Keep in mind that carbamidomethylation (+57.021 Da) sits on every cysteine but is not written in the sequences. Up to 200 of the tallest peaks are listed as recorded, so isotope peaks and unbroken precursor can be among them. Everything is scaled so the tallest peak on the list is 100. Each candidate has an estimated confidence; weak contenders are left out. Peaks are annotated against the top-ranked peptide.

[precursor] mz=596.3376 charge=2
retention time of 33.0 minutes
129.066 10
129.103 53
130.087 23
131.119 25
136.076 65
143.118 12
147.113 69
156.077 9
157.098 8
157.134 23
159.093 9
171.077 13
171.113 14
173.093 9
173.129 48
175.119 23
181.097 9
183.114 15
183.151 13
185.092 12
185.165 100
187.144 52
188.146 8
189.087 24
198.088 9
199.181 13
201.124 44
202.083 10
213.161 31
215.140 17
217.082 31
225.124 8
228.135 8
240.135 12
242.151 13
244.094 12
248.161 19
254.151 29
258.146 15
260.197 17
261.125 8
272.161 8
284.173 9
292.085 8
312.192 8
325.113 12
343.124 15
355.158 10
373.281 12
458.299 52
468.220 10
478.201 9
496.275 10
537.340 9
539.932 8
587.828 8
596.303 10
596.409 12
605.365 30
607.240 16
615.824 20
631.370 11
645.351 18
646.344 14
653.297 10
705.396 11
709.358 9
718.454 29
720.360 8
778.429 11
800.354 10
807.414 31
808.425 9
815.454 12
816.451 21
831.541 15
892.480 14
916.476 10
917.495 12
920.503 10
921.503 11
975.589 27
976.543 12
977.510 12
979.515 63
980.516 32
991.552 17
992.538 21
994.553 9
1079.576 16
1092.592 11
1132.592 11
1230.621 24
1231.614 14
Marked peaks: 147.113 -> y1 +K; 260.197 -> y2 +I; 373.281 -> y3 +I; 631.370 -> y5 +EE; 778.429 -> y6 +F; 892.480 -> y7 +N; 979.515 -> y8 +S; 1092.592 -> y9 +L; 213.161 -> b2 +VL; 129.103 -> y1-H2O; 130.087 -> y1-NH3; 185.165 -> a2; 587.828 -> parent-NH3 2+; 980.516 -> y8 iso1
Suggested sequence: VLSNFEEIIK, probability 99%
Modified residues: none | Chemical formula: C55H90N12O17 | Calculated mass: 1190.6547 Da | Explained intensity: 26% | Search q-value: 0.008 | Order taken from the database: none

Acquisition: Conditions of this sample: organism: Plasmodium falciparum; strain: NF54; extract: streptavidin pull-down of biotinylated proteins; method: nanoLC-MS/MS Orbitrap Exploris 480 DDA positive mode. Proteins were proteolysed with trypsin. For these spectra the fragmentation method was HCD.